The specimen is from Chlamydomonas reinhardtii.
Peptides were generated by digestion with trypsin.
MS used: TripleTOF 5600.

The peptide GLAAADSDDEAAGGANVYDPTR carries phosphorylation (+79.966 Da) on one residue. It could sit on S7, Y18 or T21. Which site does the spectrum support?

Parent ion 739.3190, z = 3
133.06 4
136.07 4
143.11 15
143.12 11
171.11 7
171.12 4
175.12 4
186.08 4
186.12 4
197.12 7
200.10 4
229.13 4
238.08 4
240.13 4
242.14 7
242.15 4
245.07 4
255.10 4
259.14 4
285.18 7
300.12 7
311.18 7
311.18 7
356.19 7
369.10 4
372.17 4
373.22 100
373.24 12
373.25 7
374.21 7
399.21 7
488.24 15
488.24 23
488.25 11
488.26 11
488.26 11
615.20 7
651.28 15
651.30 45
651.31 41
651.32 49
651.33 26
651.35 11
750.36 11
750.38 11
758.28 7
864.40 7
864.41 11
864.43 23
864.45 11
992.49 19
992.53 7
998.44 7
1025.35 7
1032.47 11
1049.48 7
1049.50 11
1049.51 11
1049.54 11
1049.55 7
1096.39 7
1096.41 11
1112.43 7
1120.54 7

With the modification on S7 there is a fit to y5 at 651.31, y7 at 864.43 and y9 at 992.49; with it on Y18 there is not. Evidence: y3 at 373.22, y4 at 488.24 and y5 at 651.31. Fits S7. Does not fit T21. The location is S7: GLAAADS(ph)DDEAAGGANVYDPTR.

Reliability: 99%
Fragment annotation: 373.22 y3, 651.31 y5, 488.24 y4, 864.43 y7, 992.49 y9, 488.24 y9-NH3^2, 143.12 a2, 750.38 y6, 1032.47 y10-NH3, 1049.50 y10, 356.19 y3-NH3, 1025.35 b10, 1096.39 b11, 1120.54 y11, 136.07 imm. Y, 171.12 b2, 175.12 y1, 242.15 b3, 259.14 y2-NH3